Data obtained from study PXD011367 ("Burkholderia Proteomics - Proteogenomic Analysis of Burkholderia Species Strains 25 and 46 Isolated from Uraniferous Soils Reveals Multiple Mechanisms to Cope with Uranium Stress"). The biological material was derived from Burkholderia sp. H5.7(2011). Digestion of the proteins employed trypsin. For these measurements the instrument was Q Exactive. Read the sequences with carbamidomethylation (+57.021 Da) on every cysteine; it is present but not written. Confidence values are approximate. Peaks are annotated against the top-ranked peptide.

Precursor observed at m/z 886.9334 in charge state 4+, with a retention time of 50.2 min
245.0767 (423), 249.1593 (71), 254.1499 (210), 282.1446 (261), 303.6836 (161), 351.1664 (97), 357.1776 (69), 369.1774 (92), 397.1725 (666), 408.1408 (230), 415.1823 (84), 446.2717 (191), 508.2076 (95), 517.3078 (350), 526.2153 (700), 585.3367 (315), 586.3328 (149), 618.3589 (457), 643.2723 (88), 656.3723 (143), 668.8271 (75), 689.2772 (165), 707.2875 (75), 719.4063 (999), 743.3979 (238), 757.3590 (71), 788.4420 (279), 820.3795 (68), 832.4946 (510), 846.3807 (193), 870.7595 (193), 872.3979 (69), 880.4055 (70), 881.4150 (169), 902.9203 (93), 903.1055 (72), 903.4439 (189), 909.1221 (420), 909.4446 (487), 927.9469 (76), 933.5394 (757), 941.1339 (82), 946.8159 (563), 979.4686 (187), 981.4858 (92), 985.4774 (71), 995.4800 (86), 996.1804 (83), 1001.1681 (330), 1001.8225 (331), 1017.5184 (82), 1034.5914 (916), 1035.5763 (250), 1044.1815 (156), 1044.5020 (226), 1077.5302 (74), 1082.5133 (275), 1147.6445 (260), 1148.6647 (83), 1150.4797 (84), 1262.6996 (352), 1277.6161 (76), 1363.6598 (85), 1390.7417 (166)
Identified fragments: 446.2717 y4+ | 517.3078 y5+ | 618.3589 y6+ | 719.4063 y7+ | 832.4946 y8+ | 933.5394 y9+ | 1034.5914 y10+ | 1262.6996 y12+ | 1390.7417 y13+ | 788.4420 y15++ | 870.7595 y24+++ | 909.1221 y25+++ | 946.8159 y26+++ | 1001.1681 y27+++ | 1044.1815 y28+++ | 1082.5133 y29+++ | 415.1823 b4+ | 707.2875 b6+ | 820.3795 b7+ | 846.3807 b15++ | 282.1446 b3-H2O+ | 397.1725 b4-H2O+ | 526.2153 b5-H2O+ | 689.2772 b6-H2O+ | 245.0767 internal DE | 357.1776 internal QDL | 408.1408 internal DEY
Proposed sequence: EGLDEYIDGDAERIDYDGKQDLTTLTTAATVR, 99%
Mods: none
Monoisotopic mass: 3543.6853 Da
Precursor mass error: +5.4 ppm
Explained intensity: 66%
From protein: Lipopolysaccharide export system protein LptA (lptA, A0AA88Z4A8)
Protein positions: 113-144
Measured neutral mass: 3543.704 Da